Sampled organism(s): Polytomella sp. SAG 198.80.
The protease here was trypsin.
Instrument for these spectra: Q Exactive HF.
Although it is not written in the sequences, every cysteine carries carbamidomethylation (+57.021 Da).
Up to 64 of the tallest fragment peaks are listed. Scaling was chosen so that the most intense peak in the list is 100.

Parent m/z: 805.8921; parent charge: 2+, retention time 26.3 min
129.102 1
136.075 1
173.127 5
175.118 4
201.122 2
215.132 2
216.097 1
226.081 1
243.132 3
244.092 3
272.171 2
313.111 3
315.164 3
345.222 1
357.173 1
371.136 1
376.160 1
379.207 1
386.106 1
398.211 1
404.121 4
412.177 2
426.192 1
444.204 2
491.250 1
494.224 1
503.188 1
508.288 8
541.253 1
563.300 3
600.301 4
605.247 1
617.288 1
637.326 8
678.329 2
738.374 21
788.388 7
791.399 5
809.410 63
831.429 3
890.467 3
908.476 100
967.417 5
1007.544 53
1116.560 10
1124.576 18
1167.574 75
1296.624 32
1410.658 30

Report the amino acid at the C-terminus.
R, arginine.

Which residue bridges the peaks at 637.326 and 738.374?
The distance between the peaks is 101.048, which fits the residue mass of threonine (T), 101.048.

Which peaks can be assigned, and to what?
908.476 y8+, 1167.574 y10+, 809.410 y7+, 1007.544 y9+, 1296.624 y11+, 1410.658 y12+, 738.374 y6+, 508.288 y4+, 637.326 y5+, 173.127 a2+, 791.399 y7-H2O+, 404.121 int NEC, 175.118 y1+, 244.092 int NE, 315.164 b3+, 890.467 y8-H2O+, 201.122 b2+, 444.204 b4+, 226.081 int NE-H2O, 216.097 int NE-CO, 426.192 b4-H2O+, 503.188 int NECV, 357.173 int INE, 136.075 immonium Y, 345.222 y3+

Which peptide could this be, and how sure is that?
SINECVVATEYAVR (confidence 0.99)

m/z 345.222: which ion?
m/z 345.222 is assigned as y3+, that is, the last 3 residues (AVR), charge 1+.

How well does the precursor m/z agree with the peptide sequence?
From the calculated m/z, 805.8958, an error of -4.6 ppm follows.